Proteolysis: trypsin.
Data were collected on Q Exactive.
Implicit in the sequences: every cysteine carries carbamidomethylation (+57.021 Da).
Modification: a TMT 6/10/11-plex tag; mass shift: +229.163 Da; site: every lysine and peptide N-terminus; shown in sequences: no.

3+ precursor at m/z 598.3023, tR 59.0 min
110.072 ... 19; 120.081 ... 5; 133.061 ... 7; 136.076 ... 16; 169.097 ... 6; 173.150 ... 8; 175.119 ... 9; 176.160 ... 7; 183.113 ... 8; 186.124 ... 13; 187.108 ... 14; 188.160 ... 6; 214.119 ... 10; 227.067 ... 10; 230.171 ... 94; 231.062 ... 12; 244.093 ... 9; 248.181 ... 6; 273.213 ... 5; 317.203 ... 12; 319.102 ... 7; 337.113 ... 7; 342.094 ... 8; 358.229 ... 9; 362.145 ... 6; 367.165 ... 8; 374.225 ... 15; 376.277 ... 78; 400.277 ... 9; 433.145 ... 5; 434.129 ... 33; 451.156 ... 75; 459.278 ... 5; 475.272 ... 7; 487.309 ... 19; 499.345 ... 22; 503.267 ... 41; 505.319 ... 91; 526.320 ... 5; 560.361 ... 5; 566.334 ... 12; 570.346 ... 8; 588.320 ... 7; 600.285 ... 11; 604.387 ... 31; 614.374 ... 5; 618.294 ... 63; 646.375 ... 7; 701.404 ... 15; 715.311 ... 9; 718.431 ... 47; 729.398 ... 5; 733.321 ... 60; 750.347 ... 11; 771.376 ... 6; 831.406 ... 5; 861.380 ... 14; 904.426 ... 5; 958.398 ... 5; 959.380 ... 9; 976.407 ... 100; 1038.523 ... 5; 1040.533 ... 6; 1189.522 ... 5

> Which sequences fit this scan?
1) SGEDDQDVNVEK (99%)

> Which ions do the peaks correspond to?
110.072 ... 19 none; 120.081 ... 5 none; 133.061 ... 7 none; 136.076 ... 16 none; 169.097 ... 6 none; 173.150 ... 8 none; 175.119 ... 9 none; 176.160 ... 7 none; 183.113 ... 8 none; 186.124 ... 13 int VN-CO; 187.108 ... 14 none; 188.160 ... 6 none; 214.119 ... 10 int VN; 227.067 ... 10 none; 230.171 ... 94 tag ion; 231.062 ... 12 int DD; 244.093 ... 9 int DQ; 248.181 ... 6 none; 273.213 ... 5 none; 317.203 ... 12 b1+; 319.102 ... 7 none; 337.113 ... 7 none; 342.094 ... 8 none; 358.229 ... 9 none; 362.145 ... 6 none; 367.165 ... 8 none; 374.225 ... 15 b2+; 376.277 ... 78 y1+; 400.277 ... 9 none; 433.145 ... 5 none; 434.129 ... 33 none; 451.156 ... 75 none; 459.278 ... 5 none; 475.272 ... 7 a3+; 487.309 ... 19 y2-H2O+; 499.345 ... 22 none; 503.267 ... 41 b3+; 505.319 ... 91 y2+; 526.320 ... 5 none; 560.361 ... 5 none; 566.334 ... 12 none; 570.346 ... 8 none; 588.320 ... 7 none; 600.285 ... 11 b4-H2O+; 604.387 ... 31 y3+; 614.374 ... 5 none; 618.294 ... 63 b4+; 646.375 ... 7 none; 701.404 ... 15 y4-NH3+; 715.311 ... 9 b5-H2O+; 718.431 ... 47 y4+; 729.398 ... 5 none; 733.321 ... 60 b5+; 750.347 ... 11 none; 771.376 ... 6 none; 831.406 ... 5 none; 861.380 ... 14 b6+; 904.426 ... 5 none; 958.398 ... 5 b7-H2O+; 959.380 ... 9 b7-NH3+; 976.407 ... 100 b7+; 1038.523 ... 5 none; 1040.533 ... 6 none; 1189.522 ... 5 b9+